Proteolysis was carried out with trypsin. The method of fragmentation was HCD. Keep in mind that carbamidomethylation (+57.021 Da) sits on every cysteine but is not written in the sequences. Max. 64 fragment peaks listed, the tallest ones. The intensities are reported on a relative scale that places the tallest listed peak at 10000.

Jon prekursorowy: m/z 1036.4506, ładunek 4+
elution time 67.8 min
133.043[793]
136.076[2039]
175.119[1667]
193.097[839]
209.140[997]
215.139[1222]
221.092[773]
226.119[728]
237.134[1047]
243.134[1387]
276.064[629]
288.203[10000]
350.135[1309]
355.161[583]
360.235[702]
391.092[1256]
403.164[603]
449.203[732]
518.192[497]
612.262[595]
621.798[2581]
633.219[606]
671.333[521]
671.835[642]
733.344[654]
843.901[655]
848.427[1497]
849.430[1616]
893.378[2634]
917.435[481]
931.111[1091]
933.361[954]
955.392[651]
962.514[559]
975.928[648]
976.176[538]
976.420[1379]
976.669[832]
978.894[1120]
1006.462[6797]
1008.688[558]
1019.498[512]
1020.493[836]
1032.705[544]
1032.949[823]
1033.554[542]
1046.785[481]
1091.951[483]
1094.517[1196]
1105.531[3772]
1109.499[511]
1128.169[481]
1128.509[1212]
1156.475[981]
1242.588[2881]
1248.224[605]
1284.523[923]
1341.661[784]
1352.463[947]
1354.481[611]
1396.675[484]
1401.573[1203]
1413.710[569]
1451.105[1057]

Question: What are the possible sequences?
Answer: IECDDKGDGSCDVRYWPQEAGEYAVHVLCNSEDIR (prob. 0.99)

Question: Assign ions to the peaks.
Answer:
175.12  y1
288.20  y2
733.34  y6
893.38  y7
1006.46  y8
1105.53  y9
1242.59  y10
621.80  y10(2+)
1341.66  y11
671.33  y11(2+)
931.11  y23(3+)
1128.17  y29(3+)
243.13  b2
403.16  b3
518.19  b4
633.22  b5
933.36  b8
1352.46  b12
978.89  b16(2+)
1284.52  b22(2+)
1401.57  b24(2+)
1451.11  b25(2+)
843.90  y14-18(2+)
215.14  a2
209.14  internal VH-28
226.12  internal PQ
237.13  internal VH
276.06  internal CD
350.14  internal GEY
355.16  internal PQE
391.09  internal CDD
612.26  internal PQEAGE
133.04  immonium C(cam)
136.08  immonium Y
671.84  y11(2+) 13C
1128.51  y29(3+) 13C

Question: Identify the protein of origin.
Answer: Filamin-A (FLNA, P21333), residues 621 to 655.